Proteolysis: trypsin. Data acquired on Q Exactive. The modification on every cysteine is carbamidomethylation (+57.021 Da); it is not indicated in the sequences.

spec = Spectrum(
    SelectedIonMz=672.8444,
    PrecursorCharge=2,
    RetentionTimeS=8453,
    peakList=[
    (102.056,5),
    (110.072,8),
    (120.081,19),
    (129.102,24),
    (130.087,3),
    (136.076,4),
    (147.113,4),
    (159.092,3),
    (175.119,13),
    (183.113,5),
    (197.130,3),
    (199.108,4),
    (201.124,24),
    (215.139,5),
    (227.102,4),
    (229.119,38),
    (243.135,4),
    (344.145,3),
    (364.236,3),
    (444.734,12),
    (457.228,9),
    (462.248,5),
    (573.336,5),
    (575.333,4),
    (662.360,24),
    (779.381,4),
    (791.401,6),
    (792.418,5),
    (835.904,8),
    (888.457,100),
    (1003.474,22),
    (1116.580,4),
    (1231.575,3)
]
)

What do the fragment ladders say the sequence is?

Precursor neutral mass is 1343.674 Da (m/z 672.8444, charge state 2+).

Reading from the C-terminal end, the y series starts at water plus a proton (19.018):
y1 175.119: +156.101 = R
y3 462.248: +287.129 = possibly M + R, or T + W
y4 575.333: +113.085 = L/I
y5 662.360: +87.027 = S
y6 791.401: +129.041 = E
y7 888.457: +97.056 = P
y8 1003.474: +115.017 = D
y10 1231.575: +228.101 = possibly D + L/I, or E + V, or M + P, or N + N
Mass difference, last y ion to MH+: 113.11 = L/I

Series: b; read from: N-terminus; start: a proton (1.007):
b2 229.119: +228.112 = possibly D + L/I, or E + V, or M + P
b4 457.228: +228.109 = possibly D + L/I, or E + V, or M + P

The complement of y 1231.575 lies 115.01 from b 229.119: D
The complement of y 1003.474 lies 113.10 from b 229.119: L/I

What the steps support is LDLDPESL<287.129>R; they leave the rest open. Mass does not tell L from I, so L stands for either.

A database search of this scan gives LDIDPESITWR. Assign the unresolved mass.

Gap 287.129 -> TW (287.127)
Peptide mass: 1343.672 Da (calculated).

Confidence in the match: confident, 99%
What each peak is:
175.119,y1 +R
462.248,y3 +TW
575.333,y4 +I
662.360,y5 +S
791.401,y6 +E
888.457,y7 +P
444.734,y7^2+
1003.474,y8 +D
1116.580,y9 +I
1231.575,y10 +D
229.119,b2 +LD
457.228,b4 +ID
201.124,a2
197.130,IT-H2O internal
199.108,PE-CO internal
215.139,IT internal
227.102,PE internal
344.145,DID internal
102.056,immonium E
159.092,immonium W